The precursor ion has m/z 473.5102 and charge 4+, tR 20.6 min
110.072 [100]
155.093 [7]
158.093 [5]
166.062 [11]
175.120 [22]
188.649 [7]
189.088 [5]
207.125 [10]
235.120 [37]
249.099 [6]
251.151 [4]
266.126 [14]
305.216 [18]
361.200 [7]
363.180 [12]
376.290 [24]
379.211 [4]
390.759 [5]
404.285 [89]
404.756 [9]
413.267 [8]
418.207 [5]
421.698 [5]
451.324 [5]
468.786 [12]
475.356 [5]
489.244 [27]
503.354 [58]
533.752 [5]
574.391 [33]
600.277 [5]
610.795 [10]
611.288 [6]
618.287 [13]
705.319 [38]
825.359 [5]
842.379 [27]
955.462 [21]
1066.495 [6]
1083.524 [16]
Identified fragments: [(175.120, "y1"), (418.207, "y3"), (489.244, "y4"), (618.287, "y5"), (705.319, "y6"), (842.379, "y7"), (421.698, "y7 2+"), (955.462, "y8"), (1083.524, "y9"), (610.795, "y10 2+"), (404.285, "b1"), (503.354, "b2"), (574.391, "b3"), (404.756, "b5 2+"), (468.786, "b6 2+"), (158.093, "y1-NH3"), (600.277, "y5-H2O"), (825.359, "y7-NH3"), (1066.495, "y9-NH3"), (533.752, "y9-NH3 2+"), (376.290, "a1"), (475.356, "a2"), (207.125, "int PH-CO"), (235.120, "int PH"), (251.151, "int LH"), (266.126, "int HQ"), (363.180, "int PHQ"), (379.211, "int HQL"), (110.072, "imm(H)"), (305.216, "cleaved tag")]
Matches:
  (tmtpro)-VVAPHQLHSEANER [99%]
Molecular formula: C75[13C]7H132N24[15N]2O25
Monoisotopic mass: 1890.0032 Da
Error: +4.5 ppm
Share of listed intensity explained: 91%
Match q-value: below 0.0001
Organism: Mus musculus
Measured neutral mass: 1890.012 Da
Stretches of unproven order: N12-E13

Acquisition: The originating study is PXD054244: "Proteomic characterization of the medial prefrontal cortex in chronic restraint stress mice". The analysed material came from Mus musculus. The sample: material: medial prefrontal cortex. The sample was digested using trypsin. Spectrometer: Orbitrap Fusion Lumos.